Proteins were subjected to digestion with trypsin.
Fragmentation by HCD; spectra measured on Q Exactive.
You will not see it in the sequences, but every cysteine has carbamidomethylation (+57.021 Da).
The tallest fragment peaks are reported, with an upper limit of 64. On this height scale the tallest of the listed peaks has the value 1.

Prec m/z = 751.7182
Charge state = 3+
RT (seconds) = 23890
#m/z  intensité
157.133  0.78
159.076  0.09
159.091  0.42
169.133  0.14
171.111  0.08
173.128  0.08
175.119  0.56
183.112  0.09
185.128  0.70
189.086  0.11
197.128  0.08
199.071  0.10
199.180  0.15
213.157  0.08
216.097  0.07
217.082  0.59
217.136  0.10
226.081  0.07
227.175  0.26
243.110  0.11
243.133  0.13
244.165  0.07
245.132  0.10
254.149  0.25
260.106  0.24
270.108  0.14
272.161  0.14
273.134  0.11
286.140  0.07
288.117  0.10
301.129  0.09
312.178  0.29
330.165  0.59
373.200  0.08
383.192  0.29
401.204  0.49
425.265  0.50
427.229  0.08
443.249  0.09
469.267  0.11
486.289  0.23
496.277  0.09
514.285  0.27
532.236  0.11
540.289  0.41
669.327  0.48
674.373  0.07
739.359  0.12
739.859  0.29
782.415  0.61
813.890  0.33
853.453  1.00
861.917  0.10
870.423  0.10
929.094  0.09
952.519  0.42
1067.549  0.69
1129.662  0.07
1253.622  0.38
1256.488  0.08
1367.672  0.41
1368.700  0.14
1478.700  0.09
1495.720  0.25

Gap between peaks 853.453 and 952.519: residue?
A difference of 99.066 is observed; it matches valine (V), residue mass 99.068.

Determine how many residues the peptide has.
Number of residues: 19.

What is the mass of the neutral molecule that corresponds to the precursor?
Computed: 2252.133 Da. Method: (m/z − 1.00728) × 3.

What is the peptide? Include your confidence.
LASEILMQNWDVALEDLHR (confidence 99%)

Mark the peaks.
157.133 (a2) | 159.076 (internal AS) | 159.091 (Imm-W) | 171.111 (internal VA) | 175.119 (y1) | 185.128 (b2) | 189.086 (internal SE-CO) | 199.071 (internal SE-H2O) | 199.180 (internal IL-CO) | 217.082 (internal SE) | 217.136 (internal LM-CO) | 227.175 (internal IL) | 243.110 (internal QN) | 243.133 (internal EI) | 244.165 (a3) | 245.132 (internal LM) | 254.149 (b3-H2O) | 260.106 (internal MQ) | 270.108 (internal ASE-H2O) | 272.161 (b3) | 273.134 (internal NW-CO) | 286.140 (internal DVA) | 288.117 (internal ASE) | 301.129 (internal NW) | 312.178 (y2) | 330.165 (internal SEI) | 383.192 (b4-H2O) | 401.204 (b4) | 425.265 (y3) | 427.229 (y7²⁺) | 443.249 (internal SEIL) | 486.289 (a5) | 496.277 (b5-H2O) | 514.285 (b5) | 540.289 (y4) | 669.327 (y5) | 739.359 (y12-H2O²⁺) | 739.859 (y12-NH3²⁺) | 782.415 (y6) | 813.890 (y13²⁺) | 853.453 (y7) | 861.917 (y14-NH3²⁺) | 870.423 (y14²⁺) | 952.519 (y8) | 1067.549 (y9) | 1253.622 (y10) | 1367.672 (y11) | 1478.700 (y12-NH3) | 1495.720 (y12)

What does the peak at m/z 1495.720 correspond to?
For m/z 1495.720, the assignment is y12: the last 12 residues (QNWDVALEDLHR), charge 1+.

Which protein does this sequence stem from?
Eukaryotic translation initiation factor 3 subunit E (TRIADDRAFT_50473, B3S263, Trichoplax adhaerens), residues 176 to 194.